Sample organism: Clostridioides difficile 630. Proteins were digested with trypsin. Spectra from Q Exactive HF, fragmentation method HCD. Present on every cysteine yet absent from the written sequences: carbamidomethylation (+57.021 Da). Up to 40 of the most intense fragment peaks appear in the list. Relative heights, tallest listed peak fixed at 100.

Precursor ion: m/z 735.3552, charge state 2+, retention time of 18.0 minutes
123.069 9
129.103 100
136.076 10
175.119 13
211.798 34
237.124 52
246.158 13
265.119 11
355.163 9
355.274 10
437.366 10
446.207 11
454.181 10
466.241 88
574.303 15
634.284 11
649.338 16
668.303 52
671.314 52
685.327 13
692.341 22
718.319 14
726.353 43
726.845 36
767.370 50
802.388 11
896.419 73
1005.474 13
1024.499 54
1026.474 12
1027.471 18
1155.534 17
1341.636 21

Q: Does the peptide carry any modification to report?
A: Nope.

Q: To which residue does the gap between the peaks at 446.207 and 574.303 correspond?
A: Observed difference: 128.096. Matching residue: lysine (K). Residue mass: 128.095.

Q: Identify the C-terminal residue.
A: Arginine, written R.

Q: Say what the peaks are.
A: 175.119 [y1]; 246.158 [y2]; 466.241 [y4]; 668.303 [y6]; 767.370 [y7]; 896.419 [y8]; 1024.499 [y9]; 1155.534 [y10]; 1341.636 [y12]; 671.314 [y12(2+)]; 446.207 [b4]; 574.303 [b5]; 634.284 [y11-17(2+)]; 685.327 [b6-18]; 726.353 [precursor-18(2+)]; 726.845 [precursor-17(2+)]; 136.076 [Imm-Y]

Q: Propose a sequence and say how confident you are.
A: KGEMKEVSDGYAR (0.99)

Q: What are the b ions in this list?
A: b4 and b5.